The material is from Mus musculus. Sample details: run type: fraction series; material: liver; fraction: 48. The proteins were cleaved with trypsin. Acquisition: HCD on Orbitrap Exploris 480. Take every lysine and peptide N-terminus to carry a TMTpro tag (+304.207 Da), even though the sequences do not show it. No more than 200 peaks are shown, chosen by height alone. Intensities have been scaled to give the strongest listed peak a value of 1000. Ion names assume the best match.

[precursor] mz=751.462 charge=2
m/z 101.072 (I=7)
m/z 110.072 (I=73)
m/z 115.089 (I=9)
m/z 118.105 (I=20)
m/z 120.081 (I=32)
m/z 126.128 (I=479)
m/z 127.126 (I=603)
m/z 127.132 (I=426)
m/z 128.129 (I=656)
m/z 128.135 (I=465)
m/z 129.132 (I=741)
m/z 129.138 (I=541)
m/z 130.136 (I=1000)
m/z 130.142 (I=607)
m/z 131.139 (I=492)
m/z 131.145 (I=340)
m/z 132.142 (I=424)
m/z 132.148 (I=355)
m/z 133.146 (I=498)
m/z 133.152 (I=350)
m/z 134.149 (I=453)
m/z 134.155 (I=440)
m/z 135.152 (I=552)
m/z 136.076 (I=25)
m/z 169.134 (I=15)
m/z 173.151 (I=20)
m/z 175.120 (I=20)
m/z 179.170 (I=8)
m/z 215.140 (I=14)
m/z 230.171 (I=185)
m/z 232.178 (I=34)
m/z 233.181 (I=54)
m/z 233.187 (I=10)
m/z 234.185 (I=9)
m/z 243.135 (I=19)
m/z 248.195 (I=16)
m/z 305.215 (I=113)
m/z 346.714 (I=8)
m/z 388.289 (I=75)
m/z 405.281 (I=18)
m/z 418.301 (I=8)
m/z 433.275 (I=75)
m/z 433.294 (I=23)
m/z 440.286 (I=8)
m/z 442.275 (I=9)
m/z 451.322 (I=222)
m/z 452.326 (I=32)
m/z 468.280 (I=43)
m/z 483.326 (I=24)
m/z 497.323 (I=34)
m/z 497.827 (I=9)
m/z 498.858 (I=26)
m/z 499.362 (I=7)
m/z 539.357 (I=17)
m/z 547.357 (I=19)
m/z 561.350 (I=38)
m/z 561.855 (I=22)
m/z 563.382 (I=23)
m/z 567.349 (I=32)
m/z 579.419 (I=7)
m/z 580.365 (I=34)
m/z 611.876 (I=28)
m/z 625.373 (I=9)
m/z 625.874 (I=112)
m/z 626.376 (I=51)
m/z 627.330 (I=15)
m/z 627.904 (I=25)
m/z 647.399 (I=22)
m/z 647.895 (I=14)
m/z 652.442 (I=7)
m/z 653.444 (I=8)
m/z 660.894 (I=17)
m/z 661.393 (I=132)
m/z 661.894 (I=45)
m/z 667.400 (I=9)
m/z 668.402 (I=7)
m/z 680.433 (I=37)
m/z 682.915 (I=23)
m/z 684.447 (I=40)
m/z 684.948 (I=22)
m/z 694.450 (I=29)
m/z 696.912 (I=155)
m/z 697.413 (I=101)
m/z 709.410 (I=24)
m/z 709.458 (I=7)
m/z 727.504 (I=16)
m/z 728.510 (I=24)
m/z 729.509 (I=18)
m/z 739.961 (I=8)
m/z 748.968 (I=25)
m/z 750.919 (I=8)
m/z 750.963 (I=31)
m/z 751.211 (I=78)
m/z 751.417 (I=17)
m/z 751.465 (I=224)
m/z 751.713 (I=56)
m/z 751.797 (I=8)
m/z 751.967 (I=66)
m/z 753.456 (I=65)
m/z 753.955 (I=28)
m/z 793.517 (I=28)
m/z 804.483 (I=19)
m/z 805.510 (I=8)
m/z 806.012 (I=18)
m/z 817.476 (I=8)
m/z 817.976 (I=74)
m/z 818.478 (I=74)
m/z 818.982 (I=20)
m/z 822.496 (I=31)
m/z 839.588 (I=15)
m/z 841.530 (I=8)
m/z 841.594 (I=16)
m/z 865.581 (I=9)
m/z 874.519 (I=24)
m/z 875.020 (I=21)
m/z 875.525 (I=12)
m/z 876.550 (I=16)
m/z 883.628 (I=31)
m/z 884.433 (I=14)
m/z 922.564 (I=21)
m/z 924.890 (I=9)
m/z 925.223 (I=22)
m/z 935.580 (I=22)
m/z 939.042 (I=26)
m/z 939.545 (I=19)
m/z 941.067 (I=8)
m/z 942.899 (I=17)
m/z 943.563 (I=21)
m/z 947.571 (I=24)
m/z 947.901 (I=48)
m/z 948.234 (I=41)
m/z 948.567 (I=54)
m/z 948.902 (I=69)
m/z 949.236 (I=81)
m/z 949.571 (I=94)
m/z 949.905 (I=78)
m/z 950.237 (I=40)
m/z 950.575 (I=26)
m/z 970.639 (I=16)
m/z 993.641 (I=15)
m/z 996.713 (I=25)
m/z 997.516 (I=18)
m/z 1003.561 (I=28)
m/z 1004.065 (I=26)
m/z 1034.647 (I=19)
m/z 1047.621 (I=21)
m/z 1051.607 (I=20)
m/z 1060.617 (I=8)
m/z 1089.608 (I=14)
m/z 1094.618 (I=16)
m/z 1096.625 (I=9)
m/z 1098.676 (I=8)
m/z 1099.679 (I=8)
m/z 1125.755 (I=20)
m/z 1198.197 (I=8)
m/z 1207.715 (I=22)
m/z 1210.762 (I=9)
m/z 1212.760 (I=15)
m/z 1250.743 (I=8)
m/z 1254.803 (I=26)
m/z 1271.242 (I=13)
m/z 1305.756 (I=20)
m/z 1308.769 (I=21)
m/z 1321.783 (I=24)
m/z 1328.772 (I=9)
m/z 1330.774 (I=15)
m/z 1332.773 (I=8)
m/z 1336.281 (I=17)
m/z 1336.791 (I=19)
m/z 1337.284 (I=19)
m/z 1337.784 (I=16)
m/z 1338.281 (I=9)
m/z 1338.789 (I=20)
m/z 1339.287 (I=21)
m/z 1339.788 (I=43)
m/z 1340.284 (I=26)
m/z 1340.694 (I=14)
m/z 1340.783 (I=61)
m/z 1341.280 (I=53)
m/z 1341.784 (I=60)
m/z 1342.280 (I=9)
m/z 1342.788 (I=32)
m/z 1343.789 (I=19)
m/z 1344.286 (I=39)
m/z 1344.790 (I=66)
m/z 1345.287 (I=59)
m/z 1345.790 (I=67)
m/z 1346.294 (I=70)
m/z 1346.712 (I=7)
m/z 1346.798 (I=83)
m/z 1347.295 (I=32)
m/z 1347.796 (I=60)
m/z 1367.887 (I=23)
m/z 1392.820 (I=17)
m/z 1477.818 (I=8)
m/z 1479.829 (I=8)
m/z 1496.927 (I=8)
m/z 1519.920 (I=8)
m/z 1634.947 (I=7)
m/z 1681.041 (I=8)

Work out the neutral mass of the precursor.
The expression (m/z − 1.00728) × 2 evaluates to 1500.909 Da.

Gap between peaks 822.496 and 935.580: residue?
The match is leucine or isoleucine (L/I): gap 113.084, residue mass 113.084.

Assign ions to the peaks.
126.128 reporter ion; 127.126 reporter ion; 127.132 reporter ion; 128.129 reporter ion; 128.135 reporter ion; 129.132 reporter ion; 129.138 reporter ion; 130.136 reporter ion; 130.142 reporter ion; 131.139 reporter ion; 131.145 reporter ion; 132.142 reporter ion; 132.148 reporter ion; 133.146 reporter ion; 133.152 reporter ion; 134.149 reporter ion; 134.155 reporter ion; 135.152 reporter ion; 136.076 Y immonium; 305.215 tag ion; 440.286 a1; 451.322 y1; 452.326 y1 13C; 468.280 b1; 539.357 a2; 567.349 b2; 580.365 y2; 652.442 a3; 680.433 b3; 709.410 y3; 751.465 prec(2+); 751.967 prec(2+) 13C; 793.517 b4; 804.483 y4-18; 822.496 y4; 922.564 b5; 935.580 y5; 1034.647 y6; 1051.607 b6

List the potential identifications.
1. YVLLEEK - confident

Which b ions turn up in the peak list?
b1, b2, b3, b4, b5 and b6.

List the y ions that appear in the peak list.
y1, y2, y3, y4, y5 and y6.